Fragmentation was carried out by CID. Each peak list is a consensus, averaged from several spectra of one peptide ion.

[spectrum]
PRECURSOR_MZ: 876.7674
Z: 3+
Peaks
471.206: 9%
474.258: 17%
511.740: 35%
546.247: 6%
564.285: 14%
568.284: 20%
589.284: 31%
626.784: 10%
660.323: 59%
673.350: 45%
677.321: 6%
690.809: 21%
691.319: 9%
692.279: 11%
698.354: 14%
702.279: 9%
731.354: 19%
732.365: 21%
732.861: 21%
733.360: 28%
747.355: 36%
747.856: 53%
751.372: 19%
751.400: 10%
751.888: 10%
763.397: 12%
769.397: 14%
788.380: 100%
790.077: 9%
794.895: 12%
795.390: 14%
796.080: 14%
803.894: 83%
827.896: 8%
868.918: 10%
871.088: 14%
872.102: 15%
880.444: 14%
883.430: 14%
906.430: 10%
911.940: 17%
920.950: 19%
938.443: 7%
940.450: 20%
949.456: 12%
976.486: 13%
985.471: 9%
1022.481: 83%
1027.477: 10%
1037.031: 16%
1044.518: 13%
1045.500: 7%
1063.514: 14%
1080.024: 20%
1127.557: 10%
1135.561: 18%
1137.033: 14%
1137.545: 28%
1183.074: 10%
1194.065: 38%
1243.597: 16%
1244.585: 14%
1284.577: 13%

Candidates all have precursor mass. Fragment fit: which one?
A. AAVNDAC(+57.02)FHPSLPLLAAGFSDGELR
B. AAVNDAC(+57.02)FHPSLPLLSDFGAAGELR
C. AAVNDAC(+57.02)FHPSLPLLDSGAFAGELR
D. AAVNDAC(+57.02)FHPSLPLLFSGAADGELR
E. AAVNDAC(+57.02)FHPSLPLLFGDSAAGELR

Choose D, AAVNDAC(+57.02)FHPSLPLLFSGAADGELR. Number of matched b and y ions: 16 for A, 14 for B, 15 for C, 20 for D and 14 for E.

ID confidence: secure
Ions assigned:
- 471.206: b5
- 474.258: y4
- 511.740: y10^2
- 568.284: y11^2
- 589.284: y5
- 660.323: y6
- 673.350: y13^2
- 690.809: b13^2
- 691.319: b13^2 isotope
- 702.279: b7
- 731.354: y7
- 747.355: b14^2
- 747.856: b14^2 isotope
- 788.380: y8
- 794.895: b15-H2O^2
- 795.390: b15-NH3^2
- 803.894: b15^2
- 868.918: b16-NH3^2
- 871.088: precursor-NH3^3
- 911.940: b17-H2O^2
- 920.950: b17^2
- 940.450: b18-H2O^2
- 949.456: b18^2
- 1022.481: y10
- 1135.561: y11
- 1137.033: y21^2
- 1137.545: y21^2 isotope
- 1194.065: y22^2
- 1243.597: y23^2